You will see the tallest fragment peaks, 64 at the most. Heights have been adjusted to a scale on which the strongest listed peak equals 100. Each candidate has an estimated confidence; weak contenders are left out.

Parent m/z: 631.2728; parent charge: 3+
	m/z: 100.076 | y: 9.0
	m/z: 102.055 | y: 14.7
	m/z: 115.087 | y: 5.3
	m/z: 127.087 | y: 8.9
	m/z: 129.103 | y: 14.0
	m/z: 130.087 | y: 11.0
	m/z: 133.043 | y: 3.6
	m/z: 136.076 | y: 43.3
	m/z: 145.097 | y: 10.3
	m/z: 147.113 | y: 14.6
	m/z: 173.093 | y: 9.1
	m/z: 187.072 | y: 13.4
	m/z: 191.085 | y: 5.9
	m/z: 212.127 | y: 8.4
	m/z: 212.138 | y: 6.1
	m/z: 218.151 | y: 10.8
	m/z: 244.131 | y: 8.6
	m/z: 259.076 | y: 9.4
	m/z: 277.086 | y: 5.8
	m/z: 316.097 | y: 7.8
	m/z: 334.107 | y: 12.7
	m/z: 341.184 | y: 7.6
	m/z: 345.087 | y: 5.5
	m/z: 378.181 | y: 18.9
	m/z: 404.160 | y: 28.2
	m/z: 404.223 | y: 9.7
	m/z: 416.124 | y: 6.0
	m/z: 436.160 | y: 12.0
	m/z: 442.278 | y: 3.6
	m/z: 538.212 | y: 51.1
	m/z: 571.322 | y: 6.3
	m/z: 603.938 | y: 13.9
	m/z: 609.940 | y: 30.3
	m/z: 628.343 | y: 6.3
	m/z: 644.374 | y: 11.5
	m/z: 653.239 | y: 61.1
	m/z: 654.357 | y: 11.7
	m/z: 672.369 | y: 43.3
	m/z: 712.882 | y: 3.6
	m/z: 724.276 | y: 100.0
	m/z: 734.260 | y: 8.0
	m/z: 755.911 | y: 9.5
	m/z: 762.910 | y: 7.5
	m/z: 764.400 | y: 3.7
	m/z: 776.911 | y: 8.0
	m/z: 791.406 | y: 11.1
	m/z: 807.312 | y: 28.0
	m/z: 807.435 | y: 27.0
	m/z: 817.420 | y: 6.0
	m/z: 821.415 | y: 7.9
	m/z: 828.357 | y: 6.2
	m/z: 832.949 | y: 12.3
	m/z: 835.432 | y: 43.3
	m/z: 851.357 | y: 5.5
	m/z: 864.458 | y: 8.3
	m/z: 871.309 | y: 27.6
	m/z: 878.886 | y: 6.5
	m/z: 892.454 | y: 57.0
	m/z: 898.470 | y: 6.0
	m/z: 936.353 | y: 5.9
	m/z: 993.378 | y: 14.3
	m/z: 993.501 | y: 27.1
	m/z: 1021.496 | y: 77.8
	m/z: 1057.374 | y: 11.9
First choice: ATLRETYGEM[Oxidation]ADC[Carbamidomethyl]C[Carbamidomethyl]AK - almost certain
Molecular formula: C75H122N22O29S3; Calculated monoisotopic mass: 1890.7910 Da; Mass error: +2.9 ppm; Explained intensity: 82%; Protein: Albumin (ALB, P02768); Taxon: Homo sapiens; Neutral mass: 1890.797 Da
Assignments:
* 102.055 = immonium E
* 129.103 = y1-H2O
* 130.087 = y1-NH3
* 133.043 = immonium C(cam)
* 136.076 = immonium Y
* 145.097 = a2
* 147.113 = y1
* 173.093 = b2
* 187.072 = int. GE
* 218.151 = y2
* 259.076 = int. EM[Oxidation]-H2O
* 277.086 = int. EM[Oxidation]
* 316.097 = int. GEM[Oxidation]-H2O
* 334.107 = int. GEM[Oxidation]
* 378.181 = y3
* 404.160 = y7-CH4SO(2+)
* 436.160 = y7(2+)
* 442.278 = b4
* 538.212 = y4
* 571.322 = b5
* 609.940 = p-CH4SO(3+)
* 644.374 = a6
* 653.239 = y5
* 654.357 = b6-H2O
* 672.369 = b6
* 724.276 = y6
* 807.312 = y7-CH4SO
* 807.435 = a7
* 817.420 = b7-H2O
* 835.432 = b7
* 851.357 = y14-H2O(2+)
* 864.458 = a8
* 871.309 = y7
* 892.454 = b8
* 936.353 = y8-CH4SO
* 993.378 = y9-CH4SO
* 993.501 = a9
* 1021.496 = b9
* 1057.374 = y9

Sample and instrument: Taxon: Homo sapiens. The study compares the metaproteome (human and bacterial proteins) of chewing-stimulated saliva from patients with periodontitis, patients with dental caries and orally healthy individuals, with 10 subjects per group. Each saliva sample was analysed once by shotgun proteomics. Recorded for this sample: material: stimulated saliva; extract: LysC and trypsin digest; method: nano-LC C18 reversed phase, Q Exactive HF, top12 DDA HCD. How were the ions fragmented? By HCD.